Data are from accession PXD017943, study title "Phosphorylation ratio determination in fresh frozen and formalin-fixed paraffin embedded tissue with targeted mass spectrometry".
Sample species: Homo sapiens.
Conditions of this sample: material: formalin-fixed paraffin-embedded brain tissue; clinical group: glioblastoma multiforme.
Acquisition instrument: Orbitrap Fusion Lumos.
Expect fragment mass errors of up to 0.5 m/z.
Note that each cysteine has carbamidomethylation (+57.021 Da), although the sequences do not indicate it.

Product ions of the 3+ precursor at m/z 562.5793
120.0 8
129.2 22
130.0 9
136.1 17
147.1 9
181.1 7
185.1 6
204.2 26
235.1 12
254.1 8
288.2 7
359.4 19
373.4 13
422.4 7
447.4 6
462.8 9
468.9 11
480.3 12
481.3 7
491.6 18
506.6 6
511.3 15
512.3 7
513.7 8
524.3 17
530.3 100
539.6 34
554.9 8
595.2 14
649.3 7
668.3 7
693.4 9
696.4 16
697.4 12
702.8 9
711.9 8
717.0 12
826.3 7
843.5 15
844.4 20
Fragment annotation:
* 147.1 = y1 +K
* 204.2 = y2 +G
* 480.3 = y4 +FE
* 696.4 = y6 +TD
* 539.6 = y9^2+ +PHF
* 185.1 = b2 +SP
* 129.2 = y1-H2O
* 254.1 = b3-H3PO4
* 511.3 = b5-H3PO4
* 373.4 = b7-H3PO4^2+
* 554.9 = b10-H3PO4^2+
* 843.5 = y7 or b7
* 530.3 = precursor-H3PO4^3+
* 120.0 = immonium F
* 512.3 = b5-H3PO4 isotope
First choice: SPS(ph)KEPHFTDFEGK [low]; alternatively S(ph)PSKEPHFTDFEGK [low]
These differ only in where the modification sits.
Organism: Homo sapiens | Measured neutral mass: 1684.716 Da